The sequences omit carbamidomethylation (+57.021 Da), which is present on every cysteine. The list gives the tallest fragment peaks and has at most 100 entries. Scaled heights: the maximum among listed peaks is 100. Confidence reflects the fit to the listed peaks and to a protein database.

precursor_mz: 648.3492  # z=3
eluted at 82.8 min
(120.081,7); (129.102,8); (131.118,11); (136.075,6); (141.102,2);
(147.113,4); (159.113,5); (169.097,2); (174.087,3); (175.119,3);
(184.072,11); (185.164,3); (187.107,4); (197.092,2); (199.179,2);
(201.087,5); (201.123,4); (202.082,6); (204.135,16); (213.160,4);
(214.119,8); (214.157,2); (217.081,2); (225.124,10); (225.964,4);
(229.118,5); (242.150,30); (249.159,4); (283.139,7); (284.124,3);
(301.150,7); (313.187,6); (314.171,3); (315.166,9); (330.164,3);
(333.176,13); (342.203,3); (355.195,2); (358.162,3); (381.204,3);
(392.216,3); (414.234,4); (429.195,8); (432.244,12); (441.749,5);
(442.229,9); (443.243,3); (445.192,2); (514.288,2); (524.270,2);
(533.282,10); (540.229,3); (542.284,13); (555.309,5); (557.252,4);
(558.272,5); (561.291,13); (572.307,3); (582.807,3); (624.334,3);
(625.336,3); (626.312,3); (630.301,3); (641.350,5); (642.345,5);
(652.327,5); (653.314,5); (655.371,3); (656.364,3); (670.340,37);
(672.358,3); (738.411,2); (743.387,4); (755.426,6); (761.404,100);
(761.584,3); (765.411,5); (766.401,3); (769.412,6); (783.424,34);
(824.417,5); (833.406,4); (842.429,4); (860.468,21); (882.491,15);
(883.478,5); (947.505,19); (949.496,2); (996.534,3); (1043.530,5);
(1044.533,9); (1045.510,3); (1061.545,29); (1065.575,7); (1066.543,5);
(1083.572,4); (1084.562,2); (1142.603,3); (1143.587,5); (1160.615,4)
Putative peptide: LQAELDIVNSVLSEVEGK, 0.99
PTMs: none | Chemical formula: C84H143N21O31 | Precursor mass error: -0.1 ppm | Order not fixed by the main ion series: L1-Q2, L12-S13
Ion assignments:
129.102 → y1-H2O+
147.113 → y1+
174.087 → int NS-CO
184.072 → int NS-H2O
185.164 → int IV-CO
187.107 → y2-NH3+
201.087 → int AE
201.123 → int LS
202.082 → int NS
204.135 → y2+
213.160 → int IV
214.119 → int VN
214.157 → a2+
217.081 → int SE
225.124 → b2-NH3+
229.118 → int LD
242.150 → b2+
283.139 → int VNS-H2O
301.150 → int VNS
313.187 → b3+
314.171 → int AEL
315.166 → y3-H2O+
330.164 → int LSE
333.176 → y3+
342.203 → int LDI
358.162 → int ELD
381.204 → y7++
414.234 → y4-H2O+
429.195 → int AELD
432.244 → y4+
442.229 → b4+
445.192 → int SEVE
555.309 → b5+
561.291 → y5+
642.345 → parent-H2O+++
652.327 → b6-H2O+
653.314 → b6-NH3+
670.340 → b6+
743.387 → y7-H2O+
755.426 → a7+
761.404 → y7+
765.411 → b7-H2O+
766.401 → b7-NH3+
783.424 → b7+
860.468 → y8+
882.491 → b8+
947.505 → y9+
996.534 → b9+
1043.530 → y10-H2O+
1061.545 → y10+
1066.543 → b10-NH3+
1083.572 → b10+
1142.603 → y11-H2O+
1143.587 → y11-NH3+
1160.615 → y11+

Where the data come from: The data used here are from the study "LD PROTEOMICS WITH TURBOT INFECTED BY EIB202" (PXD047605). This sample is of Scophthalmus maximus origin. The sample: material: liver lipid droplets; time: 48 hours post-injection; treatment: PBS injection (control). Digestion protease: trypsin. Recorded with HCD fragmentation (instrument: Q Exactive HF).